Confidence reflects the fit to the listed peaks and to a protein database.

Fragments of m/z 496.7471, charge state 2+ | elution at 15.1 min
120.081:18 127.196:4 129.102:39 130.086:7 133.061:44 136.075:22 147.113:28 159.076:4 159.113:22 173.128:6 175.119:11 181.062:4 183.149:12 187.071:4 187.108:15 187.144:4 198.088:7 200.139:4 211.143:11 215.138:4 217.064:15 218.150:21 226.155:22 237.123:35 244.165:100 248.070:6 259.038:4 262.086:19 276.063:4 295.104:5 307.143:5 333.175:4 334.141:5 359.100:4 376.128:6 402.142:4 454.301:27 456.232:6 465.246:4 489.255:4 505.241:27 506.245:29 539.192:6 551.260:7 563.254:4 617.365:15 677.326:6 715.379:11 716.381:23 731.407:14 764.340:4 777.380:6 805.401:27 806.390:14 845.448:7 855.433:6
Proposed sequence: M(+15.99)NNYPLPK [0.99]
Calculated mass: 991.4797 Da; Precursor mass error: -0.1 ppm; Backbone bonds with an ion: 6 of 7; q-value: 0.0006; Observed mass: 991.480 Da; Order taken from the database: P5-L6
Matched peaks: {"y1": 147.113, "y2": 244.165, "y4": 454.301, "y5": 617.365, "y6": 731.407, "y7": 845.448, "b2": 262.086, "b3": 376.128, "b4": 539.192, "y1-H2O": 129.102, "y1-NH3": 130.086, "y2-H2O": 226.155, "b2-CH4SO": 198.088, "b3-NH3": 359.100, "immonium Y": 136.075}

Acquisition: Cleaved with trypsin. Spectra were acquired by HCD fragmentation.